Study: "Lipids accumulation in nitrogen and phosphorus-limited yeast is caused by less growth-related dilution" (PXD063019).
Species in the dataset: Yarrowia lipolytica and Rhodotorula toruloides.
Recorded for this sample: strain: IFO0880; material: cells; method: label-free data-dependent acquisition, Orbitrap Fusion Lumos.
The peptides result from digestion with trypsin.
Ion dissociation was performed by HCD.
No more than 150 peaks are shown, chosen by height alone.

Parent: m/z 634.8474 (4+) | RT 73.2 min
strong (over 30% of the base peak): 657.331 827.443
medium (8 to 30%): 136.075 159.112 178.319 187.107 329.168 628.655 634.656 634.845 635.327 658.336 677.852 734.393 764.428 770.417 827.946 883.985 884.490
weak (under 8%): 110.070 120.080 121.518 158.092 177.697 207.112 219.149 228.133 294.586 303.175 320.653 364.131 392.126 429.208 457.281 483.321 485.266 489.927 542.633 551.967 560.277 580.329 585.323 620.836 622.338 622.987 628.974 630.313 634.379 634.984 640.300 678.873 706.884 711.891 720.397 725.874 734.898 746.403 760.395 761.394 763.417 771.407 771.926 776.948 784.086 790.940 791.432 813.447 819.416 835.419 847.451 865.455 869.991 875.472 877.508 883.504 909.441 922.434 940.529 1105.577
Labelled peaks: 303.175: y2 +QR, 560.277: y4 +QE, 657.331: y5 +P, 329.168: y5 2+, 770.417: y6 +L, 883.504: y7 +I, 813.447: y13 2+, 542.633: y13 3+, 746.403: y20 3+, 784.086: y21 3+ +I, 187.107: b2 +SV, 485.266: b5 +INA, 763.417: b15 2+, 827.443: b16 2+ +Q, 551.967: b16 3+, 883.985: b17 2+ +I, 940.529: b18 2+ +L, 158.092: y1-NH3, 640.300: y5-NH3, 320.653: y5-NH3 2+, 875.472: b17-NH3 2+, 159.112: a2, 634.845: precursor 4+, 228.133: int(IN), 110.070: imm H, 658.336: y5 13C, 827.946: b16 2+ 13C, 884.490: b17 2+ 13C
First choice: SVINAAGLNAHHILNQILPQEQR (prob. 90%)
Mods: none
Chemical formula: C110H182N36O33
Calculated mass: 2535.3670 Da
Explained intensity: 58%
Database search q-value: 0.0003
Order taken from the database: S1-V2, N4-A5, A6-A10, H11-N15, Q20-E21, Q22-R23